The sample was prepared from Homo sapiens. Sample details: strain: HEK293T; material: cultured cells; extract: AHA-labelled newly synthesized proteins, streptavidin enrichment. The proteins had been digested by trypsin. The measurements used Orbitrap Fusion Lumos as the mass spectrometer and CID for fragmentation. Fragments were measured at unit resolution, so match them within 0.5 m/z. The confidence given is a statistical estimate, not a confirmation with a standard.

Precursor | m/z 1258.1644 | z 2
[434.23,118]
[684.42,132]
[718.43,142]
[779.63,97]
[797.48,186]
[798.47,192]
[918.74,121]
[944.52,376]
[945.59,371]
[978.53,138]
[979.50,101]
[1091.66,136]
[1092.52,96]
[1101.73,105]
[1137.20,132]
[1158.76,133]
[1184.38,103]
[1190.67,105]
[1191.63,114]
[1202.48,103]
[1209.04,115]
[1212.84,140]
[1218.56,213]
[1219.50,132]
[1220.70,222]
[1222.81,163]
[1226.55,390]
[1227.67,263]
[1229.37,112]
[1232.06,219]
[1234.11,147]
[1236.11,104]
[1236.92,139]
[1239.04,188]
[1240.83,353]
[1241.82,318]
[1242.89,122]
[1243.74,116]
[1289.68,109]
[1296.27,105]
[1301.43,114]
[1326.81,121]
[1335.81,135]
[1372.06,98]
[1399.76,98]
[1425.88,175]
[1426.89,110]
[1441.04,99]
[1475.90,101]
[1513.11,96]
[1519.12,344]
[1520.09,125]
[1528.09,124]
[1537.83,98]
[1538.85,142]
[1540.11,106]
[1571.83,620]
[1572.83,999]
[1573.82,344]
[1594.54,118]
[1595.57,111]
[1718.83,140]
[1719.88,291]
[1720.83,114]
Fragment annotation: 718.43 y(7), 978.53 y(9) +ME, 1091.66 y(10) +I, 1190.67 y(11) +V, 1289.68 y(12) +V, 1571.83 y(15) +PGQ, 1718.83 y(16) +F, 684.42 b(3) +[TMTpro]-EYS, 797.48 b(4) +L, 944.52 b(5) +F, 1226.55 b(8) +PGQ, 1537.83 b(11) +VVI, 1399.76 y(13)-H2O, 434.23 y(4) or b(1), 979.50 y(9) 13C, 1092.52 y(10) 13C, 1227.67 b(8) 13C
Top hit: [TMTpro]-EYSLFPGQVVIMEGINTTGR
Probability correct: 0.90
Could also be: none
Mods: a TMTpro tag on the N-terminus; Molecular formula: C106[13C]7H180N26[15N]2O34S; Precursor mass error: +1.2 ppm; Share of listed intensity explained: 28%; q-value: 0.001